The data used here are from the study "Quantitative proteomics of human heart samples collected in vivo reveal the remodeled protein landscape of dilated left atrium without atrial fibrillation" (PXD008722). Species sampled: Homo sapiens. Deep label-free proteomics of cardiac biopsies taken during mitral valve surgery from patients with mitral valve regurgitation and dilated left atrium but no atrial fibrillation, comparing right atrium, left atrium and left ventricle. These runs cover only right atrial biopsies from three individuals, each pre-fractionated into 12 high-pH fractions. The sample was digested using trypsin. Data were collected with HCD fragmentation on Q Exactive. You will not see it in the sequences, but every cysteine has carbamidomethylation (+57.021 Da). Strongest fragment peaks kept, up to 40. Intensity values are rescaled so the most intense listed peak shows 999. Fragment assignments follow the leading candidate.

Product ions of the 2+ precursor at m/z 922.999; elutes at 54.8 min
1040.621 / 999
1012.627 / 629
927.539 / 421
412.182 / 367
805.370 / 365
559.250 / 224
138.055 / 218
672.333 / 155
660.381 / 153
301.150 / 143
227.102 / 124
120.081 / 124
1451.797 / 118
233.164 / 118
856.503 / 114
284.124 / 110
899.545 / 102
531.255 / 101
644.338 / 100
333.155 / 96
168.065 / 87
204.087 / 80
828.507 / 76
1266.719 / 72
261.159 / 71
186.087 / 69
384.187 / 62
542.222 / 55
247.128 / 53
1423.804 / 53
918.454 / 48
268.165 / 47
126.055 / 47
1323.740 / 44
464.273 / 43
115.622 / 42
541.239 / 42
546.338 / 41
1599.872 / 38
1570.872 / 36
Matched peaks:
- b9, 1040.62
- a9, 1012.63
- b8, 927.54
- int(PEGQ), 412.18
- y7, 805.37
- int(PEGQF), 559.25
- int(PEGQFI), 672.33
- b5, 660.38
- int(PE), 227.10
- immonium F, 120.08
- b13, 1451.80
- int(FI-CO), 233.16
- b7, 856.50
- int(PEG), 284.12
- a8, 899.55
- int(GQF), 333.16
- a7, 828.51
- b11, 1266.72
- int(FI), 261.16
- int(GQ), 186.09
- y2, 247.13
- a13, 1423.80
- y8, 918.45
- int(PVA), 268.17
- b12, 1323.74
- b8++, 464.27
- b4, 546.34
Assignment: YRILNPVAIPEGQFID (prob. 0.99)
Formula: C86H133N21O24
Calculated monoisotopic mass: 1843.9832 Da
Share of listed intensity explained: 82%
Cleavages seen: 9 of 15
Protein match: Myosin-6 (MYH6, P13533)
Protein positions: 724-739
Protein's organism: Homo sapiens
Residues the ladder does not order: Y1-L4, P6-V7, P10-E11, I15-D16